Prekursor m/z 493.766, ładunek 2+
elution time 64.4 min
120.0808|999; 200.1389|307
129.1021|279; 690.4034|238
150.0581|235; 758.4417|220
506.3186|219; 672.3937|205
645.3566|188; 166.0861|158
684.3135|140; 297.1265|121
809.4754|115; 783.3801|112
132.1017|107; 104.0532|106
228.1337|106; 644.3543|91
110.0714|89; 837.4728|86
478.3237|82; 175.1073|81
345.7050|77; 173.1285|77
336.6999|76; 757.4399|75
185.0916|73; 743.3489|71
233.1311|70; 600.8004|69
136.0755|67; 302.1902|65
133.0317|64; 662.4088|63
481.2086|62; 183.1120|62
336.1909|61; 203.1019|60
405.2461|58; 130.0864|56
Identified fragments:
- 120.0808: immonium F
- 690.4034: b6
- 150.0581: y1
- 506.3186: b4
- 672.3937: b6-H2O
- 297.1265: y2
- 809.4754: a7
- 104.0532: immonium M
- 110.0714: immonium H
- 837.4728: b7
- 478.3237: a4
- 345.7050: b6 2+
- 336.6999: b6-H2O 2+
- 185.0916: PS internal
- 302.1902: b5 2+
- 662.4088: a6
- 481.2086: y4
Best candidate: HRVIPSFM, 98%
Molecular formula: C45H71N13O10S
Monoisotopic mass: 985.5168 Da
Share of listed intensity explained: 53%
Source protein: Peptidyl-prolyl cis-trans isomerase F, mitochondrial (PPIF, P30405)
Protein positions: 96-103
Protein's organism: Homo sapiens
Precursor neutral mass: 985.517 Da
Termini: one end was not made by the enzyme
Residues whose order the peaks leave open: H1-I4

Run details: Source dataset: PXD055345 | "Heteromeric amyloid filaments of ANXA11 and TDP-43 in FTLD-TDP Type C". The sample comes from Homo sapiens. Digestion of the proteins employed chymotrypsin. Run on Q Exactive Plus, fragmented with HCD.